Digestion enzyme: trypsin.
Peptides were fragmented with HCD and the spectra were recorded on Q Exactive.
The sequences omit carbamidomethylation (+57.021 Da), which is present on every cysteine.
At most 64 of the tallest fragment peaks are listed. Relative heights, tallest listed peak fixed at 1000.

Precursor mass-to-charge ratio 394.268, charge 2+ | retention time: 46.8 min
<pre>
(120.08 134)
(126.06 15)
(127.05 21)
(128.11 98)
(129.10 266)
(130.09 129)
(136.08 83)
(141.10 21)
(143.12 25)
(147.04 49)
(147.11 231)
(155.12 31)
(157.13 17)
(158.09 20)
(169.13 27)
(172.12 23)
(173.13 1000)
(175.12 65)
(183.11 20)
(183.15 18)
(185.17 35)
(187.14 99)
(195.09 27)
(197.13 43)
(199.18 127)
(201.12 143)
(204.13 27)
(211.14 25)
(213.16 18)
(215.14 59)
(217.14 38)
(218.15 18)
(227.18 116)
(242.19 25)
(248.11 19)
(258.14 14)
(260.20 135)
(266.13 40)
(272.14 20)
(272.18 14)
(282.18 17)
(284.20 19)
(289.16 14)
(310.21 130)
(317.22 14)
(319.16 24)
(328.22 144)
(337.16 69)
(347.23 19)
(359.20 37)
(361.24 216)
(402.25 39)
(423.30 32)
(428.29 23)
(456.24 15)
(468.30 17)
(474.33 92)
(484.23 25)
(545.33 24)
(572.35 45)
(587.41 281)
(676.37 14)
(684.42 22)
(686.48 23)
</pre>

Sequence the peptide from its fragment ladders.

The 2+ precursor ion, m/z 394.268, has neutral mass 786.521 Da.

y series, read from the C-terminus, beginning at water plus a proton (19.018):
y1 147.11: +128.09 = K
y2 260.20: +113.09 = L/I
y3 361.24: +101.04 = T
y4 474.33: +113.09 = L/I
y5 587.41: +113.08 = L/I
y6 686.48: +99.07 = V
Spacing between the final y ion and MH+: 101.05 = T

Peptide matched to the spectrum: TVLITLK, computed mass 786.521 Da. Caveat: nothing in these steps tells L from I.

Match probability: 0.99
Fragment annotation:
m/z 147.11: y1
m/z 260.20: y2
m/z 361.24: y3
m/z 474.33: y4
m/z 587.41: y5
m/z 686.48: y6
m/z 201.12: b2
m/z 129.10: y1-H2O
m/z 130.09: y1-NH3
m/z 242.19: y2-H2O
m/z 183.11: b2-H2O
m/z 173.13: a2
m/z 185.17: int VL-CO
m/z 187.14: int IT-CO
m/z 197.13: int IT-H2O
m/z 199.18: int LI-CO
m/z 213.16: int VL
m/z 215.14: int IT
m/z 227.18: int LI
m/z 310.21: int LIT-H2O
m/z 328.22: int LIT